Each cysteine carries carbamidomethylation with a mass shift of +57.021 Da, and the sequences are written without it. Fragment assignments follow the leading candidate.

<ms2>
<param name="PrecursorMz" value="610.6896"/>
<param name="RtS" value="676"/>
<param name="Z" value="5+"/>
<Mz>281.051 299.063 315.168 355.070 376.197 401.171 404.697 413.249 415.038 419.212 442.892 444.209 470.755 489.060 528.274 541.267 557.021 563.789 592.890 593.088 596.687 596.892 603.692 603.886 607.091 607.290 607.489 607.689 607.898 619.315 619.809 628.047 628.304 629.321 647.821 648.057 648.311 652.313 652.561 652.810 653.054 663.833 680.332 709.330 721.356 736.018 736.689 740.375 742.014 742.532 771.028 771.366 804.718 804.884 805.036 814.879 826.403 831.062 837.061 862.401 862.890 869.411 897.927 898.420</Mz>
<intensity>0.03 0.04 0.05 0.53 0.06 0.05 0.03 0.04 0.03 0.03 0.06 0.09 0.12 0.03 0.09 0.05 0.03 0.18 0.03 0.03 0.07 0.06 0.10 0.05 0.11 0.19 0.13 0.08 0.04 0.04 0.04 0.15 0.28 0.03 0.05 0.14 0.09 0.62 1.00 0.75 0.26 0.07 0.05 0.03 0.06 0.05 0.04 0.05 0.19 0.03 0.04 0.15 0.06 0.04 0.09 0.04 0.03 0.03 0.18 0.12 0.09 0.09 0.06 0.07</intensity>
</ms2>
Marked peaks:
| m/z | ion |
|---|---|
| 413.25 | y7++ |
| 470.76 | y8++ |
| 528.27 | y9++ |
| 563.79 | y10++ |
| 376.20 | y10+++ |
| 628.30 | y11++ |
| 419.21 | y11+++ |
| 663.83 | y12++ |
| 442.89 | y12+++ |
| 721.36 | y13++ |
| 742.01 | y20+++ |
| 771.03 | y21+++ |
| 804.72 | y22+++ |
| 837.06 | y23+++ |
| 869.41 | y24+++ |
| 315.17 | b3 |
| 444.21 | b4 |
| 541.27 | b5 |
| 826.40 | b8 |
| 740.38 | b14++ |
| 804.88 | b15++ |
| 862.40 | b16++ |
| 897.93 | b17++ |
| 619.32 | y11-H2O++ |
| 619.81 | y11-NH3++ |
| 404.70 | b8-H2O++ |
| 607.09 | precursor-H2O^5 |
| 607.29 | precursor-NH3^5 |
| 607.49 | precursor-NH3^5 iso1 |
| 607.69 | precursor-NH3^5 iso2 |
Proposed sequence: AKDEPPTSPARAEEEDAEADDSGRPRPR
Estimated confidence: 90%
Next best: none
Calculated mass: 3048.4133 Da | Precursor error: -0.5 ppm | Intensity explained: 35% | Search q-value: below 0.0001

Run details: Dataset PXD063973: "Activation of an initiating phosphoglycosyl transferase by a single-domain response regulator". Sample species: Myxococcus xanthus DK 1622. Recorded for this sample: strain: DK1622 background; material: cells. Protease used: trypsin. Instrument and fragmentation method: Orbitrap Exploris 480, HCD.